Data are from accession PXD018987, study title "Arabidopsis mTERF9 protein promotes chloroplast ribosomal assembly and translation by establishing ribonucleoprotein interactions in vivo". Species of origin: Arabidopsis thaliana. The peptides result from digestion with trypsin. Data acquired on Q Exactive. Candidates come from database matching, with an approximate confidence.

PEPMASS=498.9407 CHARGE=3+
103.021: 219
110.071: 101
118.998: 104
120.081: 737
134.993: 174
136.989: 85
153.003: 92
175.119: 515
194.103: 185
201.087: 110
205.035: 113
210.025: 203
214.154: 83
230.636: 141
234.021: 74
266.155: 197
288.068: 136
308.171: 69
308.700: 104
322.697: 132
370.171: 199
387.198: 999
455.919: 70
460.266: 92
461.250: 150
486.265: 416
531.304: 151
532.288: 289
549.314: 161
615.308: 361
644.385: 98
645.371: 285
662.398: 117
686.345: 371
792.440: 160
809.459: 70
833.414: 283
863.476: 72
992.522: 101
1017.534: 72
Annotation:
mz,ion
175.119,y1 +R
387.198,y3 +PD
194.103,y3^2
486.265,y4 +V
615.308,y5 +E
686.345,y6 +A
833.414,y7 +F
1017.534,y9 +AL
549.314,b5
662.398,b6 +L
809.459,b7 +F
370.171,y3-NH3
460.266,b4-H2O
461.250,b4-NH3
230.636,b4-H2O^2
531.304,b5-H2O
532.288,b5-NH3
266.155,b5-H2O^2
644.385,b6-H2O
645.371,b6-NH3
322.697,b6-H2O^2
792.440,b7-NH3
863.476,b8-NH3
992.522,b9-NH3
214.154,a2
201.087,internal AE
308.171,internal VHA
110.071,H immonium
120.081,F immonium
Candidate: QIVHALFAEVPDR
Posterior probability: 0.99
Monoisotopic mass: 1493.7991 Da
Precursor mass error: +0.8 ppm
Observed mass: 1493.800 Da